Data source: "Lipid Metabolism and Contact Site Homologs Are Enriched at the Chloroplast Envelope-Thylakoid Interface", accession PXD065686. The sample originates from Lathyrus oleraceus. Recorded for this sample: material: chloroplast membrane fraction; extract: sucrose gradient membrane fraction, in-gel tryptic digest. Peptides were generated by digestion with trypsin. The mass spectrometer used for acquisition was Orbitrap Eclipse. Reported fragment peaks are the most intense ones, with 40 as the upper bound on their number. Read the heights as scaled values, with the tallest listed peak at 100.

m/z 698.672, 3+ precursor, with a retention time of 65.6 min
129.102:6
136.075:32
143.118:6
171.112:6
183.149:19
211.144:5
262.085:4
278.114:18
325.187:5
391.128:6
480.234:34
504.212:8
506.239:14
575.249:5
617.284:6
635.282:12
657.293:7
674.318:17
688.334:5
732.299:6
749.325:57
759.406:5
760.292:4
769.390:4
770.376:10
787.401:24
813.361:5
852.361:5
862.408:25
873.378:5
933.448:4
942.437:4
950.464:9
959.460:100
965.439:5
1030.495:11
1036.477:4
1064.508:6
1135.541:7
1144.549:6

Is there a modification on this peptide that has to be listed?
Yes. Present: oxidation on M5 and carbamidomethylation on C15.

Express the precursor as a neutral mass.
Evaluating 3 × (m/z − 1.00728) gives 2092.994 Da.

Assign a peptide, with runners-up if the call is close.
VALNM(ox)EIYNAPINEC(cam)QAK
Assignment confidence: confident, 99%

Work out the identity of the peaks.
y_1-H2O+ 129.102 | imm Y 136.075 | a_2+ 143.118 | b_2+ 171.112 | int. PI-CO 183.149 | int. PI 211.144 | int. NM(ox) 262.085 | int. YN 278.114 | int. PIN 325.187 | int. NM(ox)E 391.128 | y_8++ 480.234 | int. LNM(ox)E 504.212 | y_4+ 506.239 | y_5+ 635.282 | b_6-NH3+ 657.293 | b_6+ 674.318 | y_6-NH3+ 732.299 | y_6+ 749.325 | a_7+ 759.406 | b_7-H2O+ 769.390 | b_7-NH3+ 770.376 | b_7+ 787.401 | y_7+ 862.408 | y_8-NH3+ 942.437 | b_8+ 950.464 | y_8+ 959.460 | y_9+ 1030.495 | b_9+ 1064.508 | b_10+ 1135.541 | y_10+ 1144.549